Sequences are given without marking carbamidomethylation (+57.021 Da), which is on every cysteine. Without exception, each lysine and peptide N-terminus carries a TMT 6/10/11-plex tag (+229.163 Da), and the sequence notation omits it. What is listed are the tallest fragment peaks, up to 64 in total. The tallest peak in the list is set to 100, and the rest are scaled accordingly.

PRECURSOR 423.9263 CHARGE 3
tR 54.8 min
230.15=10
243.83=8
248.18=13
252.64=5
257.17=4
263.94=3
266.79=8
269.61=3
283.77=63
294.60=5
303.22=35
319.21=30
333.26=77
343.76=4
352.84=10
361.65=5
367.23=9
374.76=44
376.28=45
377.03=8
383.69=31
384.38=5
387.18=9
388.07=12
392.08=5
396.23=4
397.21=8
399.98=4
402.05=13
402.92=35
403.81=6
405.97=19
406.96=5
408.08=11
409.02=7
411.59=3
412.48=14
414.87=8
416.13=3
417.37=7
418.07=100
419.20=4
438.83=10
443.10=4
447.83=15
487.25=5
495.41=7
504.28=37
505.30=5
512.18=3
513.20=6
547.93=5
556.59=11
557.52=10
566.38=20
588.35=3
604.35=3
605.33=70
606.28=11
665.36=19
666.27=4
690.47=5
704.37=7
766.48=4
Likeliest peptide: HQAVTQK 99%
Chemical formula: C50[13C]8H98N14[15N]2O15; Precursor mass error: -2.8 ppm; Explained intensity: 67%; Bonds covered: 6 of 6; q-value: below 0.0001; Protein: Transcription elongation factor SPT5 (Supt5h, A0A8I5ZR84); Protein positions: 571-577; Taxon: Rattus norvegicus; Observed mass: 1268.757 Da; Residues the ladder does not order: none
Ion assignments:
- 248.18: b(2)(2+)
- 283.77: b(3)(2+)
- 303.22: y(3)(2+)
- 333.26: b(4)(2+)
- 352.84: y(4)(2+)
- 367.23: b(1)
- 374.76: b(5)-H2O(2+)
- 376.28: y(1)
- 383.69: b(5)(2+)
- 388.07: y(5)(2+)
- 418.07: p-H2O(3+)
- 438.83: b(6)-H2O(2+)
- 447.83: b(6)(2+)
- 487.25: y(2)-NH3
- 504.28: y(2)
- 505.30: y(2)+i
- 566.38: b(3)
- 588.35: y(3)-NH3
- 605.33: y(3)
- 606.28: y(3)+i
- 665.36: b(4)
- 666.27: b(4)+i
- 704.37: y(4)
- 766.48: b(5)

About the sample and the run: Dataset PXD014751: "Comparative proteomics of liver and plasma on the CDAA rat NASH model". Derived from Rattus norvegicus. Enzyme used for proteolysis: trypsin. Acquired on Orbitrap Fusion Lumos with CID. Fragment tolerance: 0.5 m/z.